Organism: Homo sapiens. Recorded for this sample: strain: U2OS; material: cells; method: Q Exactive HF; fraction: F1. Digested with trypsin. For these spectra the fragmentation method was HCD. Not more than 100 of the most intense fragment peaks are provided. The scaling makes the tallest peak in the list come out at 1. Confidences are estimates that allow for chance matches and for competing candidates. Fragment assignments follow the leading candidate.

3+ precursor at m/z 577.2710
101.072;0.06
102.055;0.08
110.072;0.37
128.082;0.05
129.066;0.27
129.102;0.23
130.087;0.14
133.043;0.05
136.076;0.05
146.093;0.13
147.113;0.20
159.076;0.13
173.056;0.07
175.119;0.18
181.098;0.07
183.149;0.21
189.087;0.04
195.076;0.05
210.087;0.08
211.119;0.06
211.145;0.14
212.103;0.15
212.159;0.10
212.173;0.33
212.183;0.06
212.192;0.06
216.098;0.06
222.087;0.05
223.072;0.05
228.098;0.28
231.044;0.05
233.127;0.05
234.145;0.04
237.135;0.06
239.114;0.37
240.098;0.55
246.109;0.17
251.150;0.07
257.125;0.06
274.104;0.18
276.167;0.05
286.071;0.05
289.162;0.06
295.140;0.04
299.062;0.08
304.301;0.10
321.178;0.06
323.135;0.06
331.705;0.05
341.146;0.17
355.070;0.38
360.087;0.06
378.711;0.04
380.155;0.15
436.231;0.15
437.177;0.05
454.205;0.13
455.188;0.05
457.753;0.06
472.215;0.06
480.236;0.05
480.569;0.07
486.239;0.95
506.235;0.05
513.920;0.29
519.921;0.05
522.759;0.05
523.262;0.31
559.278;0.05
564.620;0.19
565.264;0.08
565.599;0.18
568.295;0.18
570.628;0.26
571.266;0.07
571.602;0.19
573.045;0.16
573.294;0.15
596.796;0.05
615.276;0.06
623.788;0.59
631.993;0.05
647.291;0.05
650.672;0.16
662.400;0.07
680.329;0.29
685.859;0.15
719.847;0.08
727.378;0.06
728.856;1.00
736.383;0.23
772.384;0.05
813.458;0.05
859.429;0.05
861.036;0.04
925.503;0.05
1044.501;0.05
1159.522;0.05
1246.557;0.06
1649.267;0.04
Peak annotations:
147.11 → y1
234.15 → y2
321.18 → y3
772.38 → y7
859.43 → y8
1044.50 → y10
522.76 → y10++
1159.52 → y11
1246.56 → y12
623.79 → y12++
680.33 → y13++
728.86 → y14++
486.24 → y14+++
519.92 → y15+++
173.06 → b2
274.10 → b3
571.27 → b6
129.10 → y1-H2O
130.09 → y1-NH3
615.28 → y12-NH3++
719.85 → y14-H2O++
246.11 → a3
571.60 → parent-NH3+++
101.07 → Q immonium
110.07 → H immonium
Peptide matches:
  DGTPLSDGQSNHTVSSK 99%
Molecular formula: C69H112N22O30
Calculated monoisotopic mass: 1728.7915 Da
Explained intensity: 37%
Cleavages seen: 11 of 16
Taxon: Homo sapiens
Neutral mass: 1728.791 Da
Order not shown by the fragments: D1-G2, G8-Q9, N11-V14